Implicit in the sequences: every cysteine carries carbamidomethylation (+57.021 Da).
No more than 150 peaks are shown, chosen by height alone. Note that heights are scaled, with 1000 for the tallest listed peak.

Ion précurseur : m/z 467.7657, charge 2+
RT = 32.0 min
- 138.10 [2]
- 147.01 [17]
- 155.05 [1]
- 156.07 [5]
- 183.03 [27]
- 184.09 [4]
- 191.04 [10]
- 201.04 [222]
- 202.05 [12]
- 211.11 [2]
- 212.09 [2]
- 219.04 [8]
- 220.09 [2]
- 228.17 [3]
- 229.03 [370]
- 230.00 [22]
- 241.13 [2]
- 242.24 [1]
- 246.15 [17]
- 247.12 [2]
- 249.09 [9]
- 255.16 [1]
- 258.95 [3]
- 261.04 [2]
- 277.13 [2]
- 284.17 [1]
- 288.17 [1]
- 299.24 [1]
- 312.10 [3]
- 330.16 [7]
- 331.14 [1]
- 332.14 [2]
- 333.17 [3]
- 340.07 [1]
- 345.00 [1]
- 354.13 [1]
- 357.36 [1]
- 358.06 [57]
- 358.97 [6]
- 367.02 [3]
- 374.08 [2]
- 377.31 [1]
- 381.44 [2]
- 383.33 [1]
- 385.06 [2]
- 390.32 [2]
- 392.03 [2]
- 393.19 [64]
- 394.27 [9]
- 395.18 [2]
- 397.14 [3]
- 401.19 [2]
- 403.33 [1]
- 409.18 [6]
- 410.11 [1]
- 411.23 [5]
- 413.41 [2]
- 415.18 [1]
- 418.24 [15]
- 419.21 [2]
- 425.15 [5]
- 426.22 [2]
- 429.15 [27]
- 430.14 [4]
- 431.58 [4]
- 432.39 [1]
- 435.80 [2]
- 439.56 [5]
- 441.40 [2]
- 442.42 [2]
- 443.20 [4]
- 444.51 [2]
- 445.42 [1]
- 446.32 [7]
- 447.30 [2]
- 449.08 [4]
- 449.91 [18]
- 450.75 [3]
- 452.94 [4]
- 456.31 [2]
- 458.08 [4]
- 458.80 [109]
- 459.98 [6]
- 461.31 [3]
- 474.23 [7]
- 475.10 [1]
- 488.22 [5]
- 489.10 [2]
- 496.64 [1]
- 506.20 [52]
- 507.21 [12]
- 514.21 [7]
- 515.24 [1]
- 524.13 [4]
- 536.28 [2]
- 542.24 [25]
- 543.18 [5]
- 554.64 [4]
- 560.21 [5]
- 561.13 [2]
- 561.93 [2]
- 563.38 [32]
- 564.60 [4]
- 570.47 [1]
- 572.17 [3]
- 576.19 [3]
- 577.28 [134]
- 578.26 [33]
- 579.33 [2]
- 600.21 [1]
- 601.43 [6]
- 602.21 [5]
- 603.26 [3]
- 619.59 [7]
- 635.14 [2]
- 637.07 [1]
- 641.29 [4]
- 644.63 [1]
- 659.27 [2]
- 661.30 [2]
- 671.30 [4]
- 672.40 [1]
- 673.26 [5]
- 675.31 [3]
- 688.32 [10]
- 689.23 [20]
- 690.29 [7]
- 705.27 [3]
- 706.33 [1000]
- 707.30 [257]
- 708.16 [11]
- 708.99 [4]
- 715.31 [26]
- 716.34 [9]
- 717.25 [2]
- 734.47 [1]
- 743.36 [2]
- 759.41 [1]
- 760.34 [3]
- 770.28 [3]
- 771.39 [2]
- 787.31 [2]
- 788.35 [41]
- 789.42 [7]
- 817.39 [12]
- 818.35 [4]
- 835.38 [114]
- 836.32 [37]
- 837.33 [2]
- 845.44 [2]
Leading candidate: VEEALFVK (99%)
PTMs: none
Elemental formula: C44H71N9O13
Theoretical neutral mass: 933.5171 Da
Share of listed intensity explained: 82%
Bond coverage: 6 of 7
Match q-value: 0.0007
Neutral mass: 933.517 Da
Termini: one end was not made by the enzyme
Peak assignments: 706.33 is y6 | 229.03 is b2 | 707.30 is y6 13C | 201.04 is a2 | 577.28 is y5 | 835.38 is y7 | 458.80 is precursor-H2O++ | 393.19 is y3 | 358.06 is b3 | 506.20 is y4 | 788.35 is b7 | 836.32 is y7 13C | 578.26 is y5 13C | 429.15 is b4 | 542.24 is b5 | 507.21 is y4 13C | 394.27 is y3 13C | 789.42 is b7 13C | 358.97 is b3 13C | 543.18 is b5 13C | 430.14 is b4 13C

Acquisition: The sample: run type: standard; material: synthetic tryptic peptide pool. Spectra were acquired by CID fragmentation; the instrument was Orbitrap Fusion ETD. Fragment tolerance: 0.5 m/z. Sample: chemically synthesised peptides.